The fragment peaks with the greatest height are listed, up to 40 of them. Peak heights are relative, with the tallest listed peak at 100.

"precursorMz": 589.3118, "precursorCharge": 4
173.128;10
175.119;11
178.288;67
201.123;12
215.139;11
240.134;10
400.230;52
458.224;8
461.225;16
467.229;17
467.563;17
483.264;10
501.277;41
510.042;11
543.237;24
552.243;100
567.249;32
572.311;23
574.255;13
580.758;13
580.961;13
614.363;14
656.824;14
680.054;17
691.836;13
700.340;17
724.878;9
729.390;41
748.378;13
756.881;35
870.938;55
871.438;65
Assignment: VRKGDAAEGYHQSLIDITPQR (confidence 90%)
Molecular formula: C101H164N32O33
Error: +1.8 ppm
Matched intensity: 54%
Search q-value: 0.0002
Source protein: Lipopolysaccharide heptosyltransferase 2 (waaF, P37692)
Position in protein: 314-334
Order not fixed by the main ion series: V1-Q12, P19-Q20
Annotated peaks:
173.13  int. SL-CO
175.12  y1
201.12  int. SL
215.14  int. IT
400.23  y3
467.23  b13 3+
467.56  b13 3+ 13C
483.26  y4-H2O
501.28  y4
580.96  b16 3+
614.36  y5
656.82  b12 2+
700.34  b13 2+
729.39  y6
756.88  b14 2+
870.94  b16 2+
871.44  b16 2+ 13C

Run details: This one is from Escherichia coli. Sample details: run type: fraction series; strain: K12; material: affinity pull-down eluate from cell lysate; genotype: SPA-tagged nusG; treatment: anti-FLAG pull-down, bait NusG; extract: sulfo-SDA crosslinked tryptic peptides, peptide size exclusion fraction; fraction: SEC fraction 08. The peptides come from proteins digested with trypsin. Acquisition was done on Orbitrap Fusion Lumos.